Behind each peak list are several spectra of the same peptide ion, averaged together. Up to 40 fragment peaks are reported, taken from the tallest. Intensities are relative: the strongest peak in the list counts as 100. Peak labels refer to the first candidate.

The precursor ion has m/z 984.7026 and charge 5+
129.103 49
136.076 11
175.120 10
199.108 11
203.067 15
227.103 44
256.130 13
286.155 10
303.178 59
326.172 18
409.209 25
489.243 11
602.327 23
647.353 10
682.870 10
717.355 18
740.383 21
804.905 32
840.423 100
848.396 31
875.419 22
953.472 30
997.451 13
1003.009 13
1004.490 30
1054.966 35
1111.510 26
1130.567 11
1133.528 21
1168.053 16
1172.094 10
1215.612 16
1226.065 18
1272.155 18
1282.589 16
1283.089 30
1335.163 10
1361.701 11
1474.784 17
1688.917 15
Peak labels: 1361.701 y11; 1474.784 y12; 1688.917 y14; 1172.094 y19^2+; 1215.612 y20^2+; 1272.155 y21^2+; 647.353 b13^2+; 682.870 b14^2+; 740.383 b15^2+; 804.905 b16^2+; 840.423 b17^2+; 953.472 b19^2+; 1003.009 b20^2+; 129.103 y1-18; 1130.567 b23-18^2+; 326.172 int(PEV); 136.076 imm Y
Putative IDs: {"GAKPAARPQETSVADEAPEVTATVISYDNYVTILDEETLKEWIAK": "fairly high"}
PTMs: none | Calculated monoisotopic mass: 4918.4764 Da | Order not fixed by the main ion series: G1-V13, P18-E19, T21-V24, Y27-V31, T32-I33, D35-K45

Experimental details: Organism(s): Escherichia coli. The fragments were produced by HCD.